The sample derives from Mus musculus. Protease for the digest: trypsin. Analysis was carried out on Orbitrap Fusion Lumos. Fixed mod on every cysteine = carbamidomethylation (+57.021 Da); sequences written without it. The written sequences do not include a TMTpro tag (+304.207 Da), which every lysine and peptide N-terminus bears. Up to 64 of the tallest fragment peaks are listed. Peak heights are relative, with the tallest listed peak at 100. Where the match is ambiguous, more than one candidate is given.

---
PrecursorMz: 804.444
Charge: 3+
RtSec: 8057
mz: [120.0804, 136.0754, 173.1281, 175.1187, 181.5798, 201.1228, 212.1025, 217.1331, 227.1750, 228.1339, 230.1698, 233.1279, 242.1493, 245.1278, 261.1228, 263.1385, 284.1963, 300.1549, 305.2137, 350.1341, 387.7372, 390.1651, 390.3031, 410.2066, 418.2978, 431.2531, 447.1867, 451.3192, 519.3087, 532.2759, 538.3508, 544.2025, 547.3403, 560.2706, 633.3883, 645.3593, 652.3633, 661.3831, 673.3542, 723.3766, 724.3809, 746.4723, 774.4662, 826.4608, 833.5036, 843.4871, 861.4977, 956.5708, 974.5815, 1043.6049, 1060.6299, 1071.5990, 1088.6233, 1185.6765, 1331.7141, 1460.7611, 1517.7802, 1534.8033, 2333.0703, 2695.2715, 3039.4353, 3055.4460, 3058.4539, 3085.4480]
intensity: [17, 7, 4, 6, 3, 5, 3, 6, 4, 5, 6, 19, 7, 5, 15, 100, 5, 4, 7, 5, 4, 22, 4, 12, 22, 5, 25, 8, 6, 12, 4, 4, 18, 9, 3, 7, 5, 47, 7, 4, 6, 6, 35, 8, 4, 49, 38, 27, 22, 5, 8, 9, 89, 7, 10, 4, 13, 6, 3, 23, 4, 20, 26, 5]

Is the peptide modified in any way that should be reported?
No modifications to list.

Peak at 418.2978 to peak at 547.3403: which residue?
Taking the difference yields 129.0425, in agreement with glutamate (E), residue mass 129.0426.

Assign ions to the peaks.
120.0804 (Imm-F) | 136.0754 (Imm-Y) | 173.1281 (int(LS-CO)) | 201.1228 (int(LS)) | 212.1025 (int(NP)) | 227.1750 (int(LL)) | 228.1339 (int(NL)) | 233.1279 (int(PY-CO)) | 242.1493 (int(LQ)) | 245.1278 (y2-H2O) | 261.1228 (int(PY)) | 263.1385 (y2) | 284.1963 (int(GLL)) | 300.1549 (int(EGL)) | 305.2137 (whole tag) | 350.1341 (int(YEG)) | 390.1651 (int(PYE)) | 390.3031 (a1) | 410.2066 (y3) | 418.2978 (b1) | 447.1867 (int(PYEG)) | 547.3403 (b2) | 560.2706 (int(PYEGL)) | 633.3883 (a3) | 661.3831 (b3) | 673.3542 (int(PYEGLL)) | 746.4723 (a4) | 774.4662 (b4) | 833.5036 (a5) | 843.4871 (b5-H2O) | 861.4977 (b5) | 956.5708 (b6-H2O) | 974.5815 (b6) | 1060.6299 (a7) | 1071.5990 (b7-NH3) | 1088.6233 (b7) | 1185.6765 (b8) | 1331.7141 (b9-NH3) | 1460.7611 (b10-NH3) | 1517.7802 (b11-NH3) | 1534.8033 (b11)

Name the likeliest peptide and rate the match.
LENLSLNPYEGLLLQFPF
Conf.: secure
Other possibilities: nothing close

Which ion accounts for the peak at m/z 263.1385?
m/z 263.1385 represents y2, namely the last 2 residues (PF), charge 1+.

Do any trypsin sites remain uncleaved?
None present.

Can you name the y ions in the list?
y2 and y3.